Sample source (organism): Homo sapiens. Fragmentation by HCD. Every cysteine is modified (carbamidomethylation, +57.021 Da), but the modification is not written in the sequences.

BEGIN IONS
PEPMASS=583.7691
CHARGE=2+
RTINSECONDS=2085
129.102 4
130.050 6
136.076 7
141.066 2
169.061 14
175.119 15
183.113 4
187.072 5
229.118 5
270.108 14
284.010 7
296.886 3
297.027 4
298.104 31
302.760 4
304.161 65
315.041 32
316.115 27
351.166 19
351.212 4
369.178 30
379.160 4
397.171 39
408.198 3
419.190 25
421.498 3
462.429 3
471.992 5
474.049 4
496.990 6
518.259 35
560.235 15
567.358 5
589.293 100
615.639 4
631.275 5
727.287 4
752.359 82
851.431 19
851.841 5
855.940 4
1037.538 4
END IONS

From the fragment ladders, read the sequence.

With a charge of 2+, the precursor at m/z 583.7691 amounts to 1165.524 Da as a neutral molecule.

y ladder (C-terminus first), start = water + proton (19.018):
y1 175.119: +156.101 = R
y2 304.161: +129.042 = E
y3 419.190: +115.029 = D
y4 518.259: +99.069 = V
y5 589.293: +71.034 = A
y6 752.359: +163.066 = Y
y7 851.431: +99.072 = V
Subtracting the last y ion from MH+: 315.10 = a gap that this step does not resolve

We read the b series from the N-terminus, starting from a proton (1.007):
b ion 187.072: +186.065 = a gap that fits W, or A + D, or E + G (order open)
b ion 316.115: +129.043 = E

Together the steps give [186.065]EVYAVDER, with each open stretch written as its mass.

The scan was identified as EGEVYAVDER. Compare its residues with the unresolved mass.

- EG: calculated 186.064, observed 186.065
Calculated mass 1165.525 Da; observed 1165.524 Da.

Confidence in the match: 0.99
Interpreted peaks:
- immonium Y, 136.076
- b(2)-H2O+, 169.061
- y(1)+, 175.119
- b(2)+, 187.072
- int(EV), 229.118
- b(3)-H2O+, 298.104
- y(2)+, 304.161
- b(3)+, 316.115
- b(4)-H2O+, 397.171
- y(3)+, 419.190
- y(4)+, 518.259
- b(5)-H2O+, 560.235
- y(5)+, 589.293
- b(6)-H2O+, 631.275
- y(6)+, 752.359
- y(7)+, 851.431